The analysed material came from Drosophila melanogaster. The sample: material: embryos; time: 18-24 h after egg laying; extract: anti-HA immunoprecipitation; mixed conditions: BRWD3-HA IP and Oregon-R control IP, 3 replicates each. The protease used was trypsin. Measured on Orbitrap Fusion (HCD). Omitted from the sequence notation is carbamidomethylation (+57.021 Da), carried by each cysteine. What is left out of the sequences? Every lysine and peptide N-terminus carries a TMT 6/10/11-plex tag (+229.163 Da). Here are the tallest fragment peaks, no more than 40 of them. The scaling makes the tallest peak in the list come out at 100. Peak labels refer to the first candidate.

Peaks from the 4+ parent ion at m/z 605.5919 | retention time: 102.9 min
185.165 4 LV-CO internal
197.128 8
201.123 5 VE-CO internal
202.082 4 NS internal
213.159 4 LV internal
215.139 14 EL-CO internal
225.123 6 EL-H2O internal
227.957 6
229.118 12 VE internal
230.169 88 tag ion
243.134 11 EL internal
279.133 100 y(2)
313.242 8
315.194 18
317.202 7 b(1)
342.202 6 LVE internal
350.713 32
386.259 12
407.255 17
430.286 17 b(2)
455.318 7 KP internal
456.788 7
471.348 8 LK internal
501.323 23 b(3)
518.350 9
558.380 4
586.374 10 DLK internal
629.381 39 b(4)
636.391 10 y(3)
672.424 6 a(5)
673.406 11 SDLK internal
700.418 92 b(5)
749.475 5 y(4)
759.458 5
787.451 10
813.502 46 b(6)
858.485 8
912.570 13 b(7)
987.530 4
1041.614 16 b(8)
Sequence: SIAQALVELEANSDLKPY
Certainty: high
Other contenders: none found
Chemical formula: C103[13C]8H181N23[15N]2O34
Precursor error: -1.1 ppm
Cleavages seen: 11 of 17
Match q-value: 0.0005
Neutral mass: 2418.338 Da
Peptide ends: one end was not made by the enzyme
Order not fixed by the main ion series: L9-D14, P17-Y18